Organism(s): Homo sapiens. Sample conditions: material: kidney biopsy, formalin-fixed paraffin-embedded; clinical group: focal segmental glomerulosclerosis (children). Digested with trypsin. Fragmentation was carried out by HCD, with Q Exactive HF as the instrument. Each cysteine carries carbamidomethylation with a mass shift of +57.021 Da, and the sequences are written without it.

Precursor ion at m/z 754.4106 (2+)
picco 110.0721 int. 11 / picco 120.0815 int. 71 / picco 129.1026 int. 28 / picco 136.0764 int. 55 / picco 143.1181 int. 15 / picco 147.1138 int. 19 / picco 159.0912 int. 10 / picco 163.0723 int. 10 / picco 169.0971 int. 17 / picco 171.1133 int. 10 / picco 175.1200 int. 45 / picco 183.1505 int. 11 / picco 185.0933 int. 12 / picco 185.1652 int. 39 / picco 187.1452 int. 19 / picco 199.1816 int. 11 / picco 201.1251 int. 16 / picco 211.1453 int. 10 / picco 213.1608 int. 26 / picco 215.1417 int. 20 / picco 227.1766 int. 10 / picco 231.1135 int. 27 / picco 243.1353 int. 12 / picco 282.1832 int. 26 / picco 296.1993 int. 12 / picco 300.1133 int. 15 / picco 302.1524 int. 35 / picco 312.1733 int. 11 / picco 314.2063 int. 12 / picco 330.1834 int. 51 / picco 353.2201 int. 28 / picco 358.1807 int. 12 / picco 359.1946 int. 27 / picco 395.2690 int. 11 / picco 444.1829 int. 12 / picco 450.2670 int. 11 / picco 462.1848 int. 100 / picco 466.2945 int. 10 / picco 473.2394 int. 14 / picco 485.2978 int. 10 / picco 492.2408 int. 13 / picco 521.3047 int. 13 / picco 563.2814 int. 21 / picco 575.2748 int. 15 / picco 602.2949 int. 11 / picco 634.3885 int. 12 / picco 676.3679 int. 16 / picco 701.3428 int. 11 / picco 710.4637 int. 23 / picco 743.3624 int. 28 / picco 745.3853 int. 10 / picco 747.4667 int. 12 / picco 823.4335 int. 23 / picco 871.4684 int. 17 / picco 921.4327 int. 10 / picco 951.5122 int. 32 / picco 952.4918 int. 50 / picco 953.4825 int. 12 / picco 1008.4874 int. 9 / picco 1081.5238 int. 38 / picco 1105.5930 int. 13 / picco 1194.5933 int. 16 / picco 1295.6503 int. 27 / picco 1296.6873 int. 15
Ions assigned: 175.12 [y1]; 492.24 [y4]; 563.28 [y5]; 676.37 [y6]; 823.43 [y7]; 952.49 [y8]; 1081.52 [y9]; 1194.59 [y10]; 1295.65 [y11]; 213.16 [b2]; 314.21 [b3]; 296.20 [b3-18]; 185.17 [a2]; 120.08 [Imm-F]
ID: LVTLEEFLASTQ[Deamidated]R
Reliability: 0.95
Modifications: deamidation on Q12; Molecular formula: C67H110N16O23; Monoisotopic mass: 1506.7930 Da; Share of listed intensity explained: 30%; Protein match: Nucleobindin-1 (NUCB1, Q02818); Protein's organism: Homo sapiens; Measured neutral mass: 1506.807 Da; Residues whose order the peaks leave open: L1-V2, S10-Q12